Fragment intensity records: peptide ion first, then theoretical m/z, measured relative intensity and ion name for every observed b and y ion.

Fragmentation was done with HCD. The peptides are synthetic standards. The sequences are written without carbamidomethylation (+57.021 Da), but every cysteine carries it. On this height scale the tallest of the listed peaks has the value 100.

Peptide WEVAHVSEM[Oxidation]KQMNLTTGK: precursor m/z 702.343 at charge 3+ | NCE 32
147.113 : 44 <y1+>
204.134 : 50 <y2+>
305.182 : 56 <y3+>
316.129 : 100 <b2+>
406.230 : 50 <y4+>
415.198 : 22 <b3+>
486.235 : 6 <b4+>
519.314 : 6 <y5+>
584.297 : 17 <y10++>
607.287 : 6 <b10++>
623.294 : 22 <b5+>
633.357 : 33 <y6+>
671.316 : 6 <b11++>
692.334 : 33 <y12++>
722.362 : 28 <b6+>
741.868 : 22 <y13++>
764.397 : 33 <y7+>
809.394 : 11 <b7+>
810.398 : 44 <y14++>
845.916 : 39 <y15++>
850.400 : 11 <b14++>
892.456 : 28 <y8+>
895.450 : 50 <y16++>
938.437 : 17 <b8+>
951.448 : 11 <b16++>
1020.551 : 6 <y9+>
1383.661 : 17 <y12+>

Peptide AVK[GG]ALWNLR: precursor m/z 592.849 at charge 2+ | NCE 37
171.113 : 5 <b2+>
175.119 : 22 <y1+>
288.203 : 6 <y2+>
402.246 : 11 <y3+>
413.251 : 15 <b3+>
484.288 : 2 <b4+>
507.796 : 7 <y7++>
588.325 : 35 <y4+>
701.409 : 55 <y5+>
772.446 : 100 <y6+>
1014.584 : 49 <y7+>

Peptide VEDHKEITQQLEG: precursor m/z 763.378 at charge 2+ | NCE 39
205.082 : 17 <y2+>
229.118 : 35 <b2+>
344.145 : 14 <b3+>
476.740 : 17 <b8++>
481.204 : 71 <b4+>
540.770 : 32 <b9++>
604.799 : 17 <b10++>
609.299 : 77 <b5+>
738.342 : 100 <b6+>
851.426 : 64 <b7+>
952.473 : 29 <b8+>
1080.532 : 27 <b9+>

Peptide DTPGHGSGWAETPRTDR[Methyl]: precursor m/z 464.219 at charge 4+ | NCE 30
189.135 : 19 <y1+>
217.082 : 21 <b2+>
329.685 : 3 <y5++>
380.209 : 22 <y6++>
405.209 : 2 <y3+>
444.730 : 18 <y7++>
480.249 : 51 <y8++>
495.239 : 97 <y13+++>
514.247 : 20 <y14+++>
517.571 : 9 <b15+++>
546.597 : 73 <y15+++>
573.289 : 10 <y9++>
601.799 : 20 <y10++>
645.315 : 24 <y11++>
658.363 : 2 <y5+>
673.826 : 100 <y12++>
742.355 : 14 <y13++>
770.866 : 15 <y14++>

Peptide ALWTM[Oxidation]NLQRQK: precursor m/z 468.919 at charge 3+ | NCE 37
147.113 : 29 <y1+>
185.128 : 51 <b2+>
336.711 : 6 <y5++>
393.733 : 16 <y6++>
431.272 : 31 <y3+>
467.250 : 29 <y7++>
517.774 : 55 <y8++>
559.331 : 81 <y4+>
610.814 : 29 <y9++>
672.415 : 65 <y5+>
786.458 : 100 <y6+>
933.493 : 29 <y7+>
1034.541 : 23 <y8+>

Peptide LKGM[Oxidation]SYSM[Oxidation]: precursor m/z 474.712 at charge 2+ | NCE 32
166.053 : 100 <y1+>
242.186 : 10 <b2+>
253.085 : 63 <y2+>
299.208 : 3 <b3+>
416.149 : 4 <y3+>
446.243 : 7 <b4+>
503.181 : 4 <y4+>
533.275 : 3 <b5+>
696.339 : 10 <b6+>
783.371 : 7 <b7+>
835.332 : 5 <y7+>

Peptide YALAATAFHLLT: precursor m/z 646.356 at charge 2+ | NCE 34
120.066 : 4 <y1+>
233.150 : 2 <y2+>
235.108 : 100 <b2+>
348.192 : 28 <b3+>
419.229 : 6 <b4+>
473.743 : 2 <b9++>
483.293 : 15 <y4+>
490.266 : 1 <b5+>
630.361 : 4 <y5+>
701.398 : 3 <y6+>
802.446 : 6 <y7+>
873.483 : 9 <y8+>
944.520 : 11 <y9+>
946.478 : 2 <b9+>
1057.604 : 5 <y10+>
1059.562 : 1 <b10+>
1128.641 : 2 <y11+>

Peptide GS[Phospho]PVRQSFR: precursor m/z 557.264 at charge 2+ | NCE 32
175.119 : 31 <y1+>
322.187 : 4 <y2+>
347.193 : 5 <y5++>
409.219 : 5 <y3+>
445.254 : 100 <y7++>
528.753 : 1 <y8++>
537.278 : 13 <y4+>
693.379 : 1 <y5+>